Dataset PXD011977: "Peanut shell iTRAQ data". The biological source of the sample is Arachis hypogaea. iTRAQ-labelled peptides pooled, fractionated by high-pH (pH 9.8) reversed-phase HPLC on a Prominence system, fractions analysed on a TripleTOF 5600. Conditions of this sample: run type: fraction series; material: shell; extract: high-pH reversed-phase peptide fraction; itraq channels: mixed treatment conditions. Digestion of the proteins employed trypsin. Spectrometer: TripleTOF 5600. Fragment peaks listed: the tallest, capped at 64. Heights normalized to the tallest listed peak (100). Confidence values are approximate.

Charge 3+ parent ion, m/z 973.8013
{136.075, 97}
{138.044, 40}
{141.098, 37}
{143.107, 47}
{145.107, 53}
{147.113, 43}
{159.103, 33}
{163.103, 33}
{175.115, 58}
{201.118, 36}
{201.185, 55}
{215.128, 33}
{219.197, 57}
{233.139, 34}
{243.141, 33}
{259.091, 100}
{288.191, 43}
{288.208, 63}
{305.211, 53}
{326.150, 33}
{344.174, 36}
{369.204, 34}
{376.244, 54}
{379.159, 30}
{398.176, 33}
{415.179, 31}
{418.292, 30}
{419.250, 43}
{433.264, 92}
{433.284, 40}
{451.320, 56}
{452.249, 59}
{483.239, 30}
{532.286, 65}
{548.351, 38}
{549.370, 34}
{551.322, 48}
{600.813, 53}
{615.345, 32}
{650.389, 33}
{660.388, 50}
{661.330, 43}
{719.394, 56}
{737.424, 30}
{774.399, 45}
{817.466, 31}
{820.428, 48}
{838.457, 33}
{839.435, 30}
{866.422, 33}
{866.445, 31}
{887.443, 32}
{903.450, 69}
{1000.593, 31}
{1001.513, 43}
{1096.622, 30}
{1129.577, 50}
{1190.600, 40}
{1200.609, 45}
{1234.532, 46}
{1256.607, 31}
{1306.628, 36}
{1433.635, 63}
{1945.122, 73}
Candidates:
- [iTRAQ8plex]-M[Oxidation]VVSTYQAASGAGAAAMEELEQQTR: 0.99
Modifications: an iTRAQ 8-plex tag on the N-terminus and oxidation on M1 | Theoretical neutral mass: 2918.4057 Da | Mass error: -8.1 ppm | Order taken from the database: A9-E18, Q22-R25
Peak labels:
136.075,imm. Y
305.211,intact tag
452.249,b1
532.286,y4
551.322,b2
650.389,b3
661.330,y5
719.394,b4-H2O
737.424,b4
774.399,y6
838.457,b5
903.450,y7
1001.513,b6
1129.577,b7
1200.609,b8